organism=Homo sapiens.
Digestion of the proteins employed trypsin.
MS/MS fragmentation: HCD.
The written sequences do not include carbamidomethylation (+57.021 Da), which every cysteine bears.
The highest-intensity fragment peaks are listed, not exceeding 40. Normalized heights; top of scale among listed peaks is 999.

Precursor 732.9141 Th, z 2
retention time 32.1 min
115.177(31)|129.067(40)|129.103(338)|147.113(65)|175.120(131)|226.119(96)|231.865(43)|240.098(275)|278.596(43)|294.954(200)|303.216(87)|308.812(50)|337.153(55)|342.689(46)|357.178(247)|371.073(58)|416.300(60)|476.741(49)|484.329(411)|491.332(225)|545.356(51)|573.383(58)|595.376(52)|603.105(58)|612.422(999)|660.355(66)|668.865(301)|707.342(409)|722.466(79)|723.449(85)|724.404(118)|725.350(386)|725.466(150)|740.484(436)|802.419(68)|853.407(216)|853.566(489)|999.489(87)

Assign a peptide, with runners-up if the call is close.
1. (pyro)-QQEDKLQPVLRK (confidence 0.99)

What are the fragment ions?
y1-H2O (129.103); y1 (147.113); int QP (226.119); b2 (240.098); y2 (303.216); y3 (416.300); y8++ (491.332); y5 (612.422); b6-H2O (707.342); y6-NH3 (723.449); parent-NH3++ (724.404); b6 (725.350); y6 (740.484); b7 (853.407); y7 (853.566)

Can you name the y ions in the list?
y1, y2, y3, y5, y6, y7 and y8.

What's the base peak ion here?
It is y5 at m/z 612.422: the last 5 residues (PVLRK), charge 1+.

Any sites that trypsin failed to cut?
2 skipped, after K5 and R11.